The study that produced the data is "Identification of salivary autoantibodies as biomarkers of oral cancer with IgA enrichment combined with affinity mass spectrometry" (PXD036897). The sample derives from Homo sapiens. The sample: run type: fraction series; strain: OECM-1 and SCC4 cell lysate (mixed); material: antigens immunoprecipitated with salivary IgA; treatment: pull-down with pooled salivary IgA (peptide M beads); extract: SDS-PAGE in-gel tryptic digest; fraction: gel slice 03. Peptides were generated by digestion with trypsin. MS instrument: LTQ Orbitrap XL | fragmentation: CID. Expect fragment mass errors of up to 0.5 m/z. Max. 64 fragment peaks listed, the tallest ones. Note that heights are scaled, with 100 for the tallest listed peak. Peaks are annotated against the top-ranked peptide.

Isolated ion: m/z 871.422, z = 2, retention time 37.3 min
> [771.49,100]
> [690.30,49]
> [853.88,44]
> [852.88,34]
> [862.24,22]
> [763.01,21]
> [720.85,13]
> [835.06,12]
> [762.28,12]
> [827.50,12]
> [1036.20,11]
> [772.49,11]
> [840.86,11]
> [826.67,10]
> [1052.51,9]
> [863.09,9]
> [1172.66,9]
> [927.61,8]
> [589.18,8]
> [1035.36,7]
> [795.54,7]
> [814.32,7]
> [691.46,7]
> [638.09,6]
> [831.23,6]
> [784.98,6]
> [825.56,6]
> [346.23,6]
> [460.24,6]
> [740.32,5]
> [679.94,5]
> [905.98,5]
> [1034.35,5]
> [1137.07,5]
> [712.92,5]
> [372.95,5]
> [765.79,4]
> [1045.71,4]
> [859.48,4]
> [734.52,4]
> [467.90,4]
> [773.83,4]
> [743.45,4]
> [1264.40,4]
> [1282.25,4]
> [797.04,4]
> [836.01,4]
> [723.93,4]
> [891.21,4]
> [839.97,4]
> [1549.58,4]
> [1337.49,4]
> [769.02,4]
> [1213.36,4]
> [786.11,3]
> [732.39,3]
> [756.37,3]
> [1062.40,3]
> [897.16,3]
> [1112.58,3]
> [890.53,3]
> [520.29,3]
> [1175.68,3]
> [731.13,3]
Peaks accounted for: y3+ 346.23, y4+ 460.24, y5+ 589.18, y6+ 690.30, y6+ M+1 691.46, y12++ 720.85, y13-H2O++ 762.28, y13++ 771.49, precursor-H2O++ 862.24, b9-H2O+ 1034.35, b9-NH3+ 1035.36, b9+ 1052.51, y9+ 1062.40
Suggested sequence: TVTINC(+47.98)PFKTENAQK - 90%
Elemental formula: C73H120N20O27S | Explained intensity: 40% | Bonds covered: 7 of 14 | Protein: Polymeric immunoglobulin receptor (PIGR, P01833) | Position in protein: 147-161 | Protein's organism: Homo sapiens | Residues the ladder does not order: T1-V2, I4-C6, P7-K9, A13-K15